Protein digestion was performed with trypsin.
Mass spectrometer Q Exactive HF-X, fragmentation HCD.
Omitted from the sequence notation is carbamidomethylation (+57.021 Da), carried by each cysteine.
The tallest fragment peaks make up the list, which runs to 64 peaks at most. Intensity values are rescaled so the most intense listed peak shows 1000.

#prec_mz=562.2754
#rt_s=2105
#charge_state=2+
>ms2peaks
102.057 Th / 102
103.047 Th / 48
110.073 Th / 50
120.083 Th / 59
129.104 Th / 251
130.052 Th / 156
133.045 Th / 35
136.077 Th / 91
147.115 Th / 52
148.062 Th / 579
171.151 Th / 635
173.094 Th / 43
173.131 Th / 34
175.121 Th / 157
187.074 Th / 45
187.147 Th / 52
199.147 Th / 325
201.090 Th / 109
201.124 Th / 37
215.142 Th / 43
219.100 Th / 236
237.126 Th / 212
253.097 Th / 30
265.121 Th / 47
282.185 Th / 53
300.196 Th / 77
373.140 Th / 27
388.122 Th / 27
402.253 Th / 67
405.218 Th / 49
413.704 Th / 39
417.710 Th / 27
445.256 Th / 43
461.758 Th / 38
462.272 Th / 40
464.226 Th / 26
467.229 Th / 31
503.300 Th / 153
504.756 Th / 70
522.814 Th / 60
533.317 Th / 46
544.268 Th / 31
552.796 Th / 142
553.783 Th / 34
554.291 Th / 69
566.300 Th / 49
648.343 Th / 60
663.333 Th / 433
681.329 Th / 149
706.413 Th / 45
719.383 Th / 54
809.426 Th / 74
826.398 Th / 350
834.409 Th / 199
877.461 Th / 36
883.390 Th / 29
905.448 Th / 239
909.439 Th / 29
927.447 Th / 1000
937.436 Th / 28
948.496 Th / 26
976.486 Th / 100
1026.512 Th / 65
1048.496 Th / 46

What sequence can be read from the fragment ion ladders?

The 2+ precursor at m/z 562.2754 corresponds to a neutral mass of 1122.536 Da.

Reading the b ions from the N-terminus, with a proton (1.007) as the start:
b ion 462.272: +461.265 = an unread stretch
b ion 533.317: +71.045 = A
b ion 648.343: +115.026 = D
b ion 719.383: +71.040 = A
b ion 834.409: +115.026 = a gap consistent with D
b ion 905.448: +71.039 = A
b ion 976.486: +71.038 = A
Gap from the last b ion to MH+ - H2O: 129.05 = E

Partial sequence: [461.265 Da]ADA[115.026 Da]AAE.

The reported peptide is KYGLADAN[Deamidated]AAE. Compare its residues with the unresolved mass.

KYGL weighs 461.264, for the gap of 461.265.
N[Deamidated] weighs 115.027, for the gap of 115.026.
Peptide mass: 1122.519 Da (calculated).

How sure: 99%
Matched peaks:
immonium E 102.057
y1-H2O 130.052
immonium Y 136.077
y1 148.062
y2-H2O 201.090
y2 219.100
internal ADAN[Deamidated] 373.140
internal YGLA 405.218
b8^2+ 417.710
b4 462.272
b5 533.317
b6 648.343
b7 719.383
b8 834.409
b9 905.448
a10 948.496
b10 976.486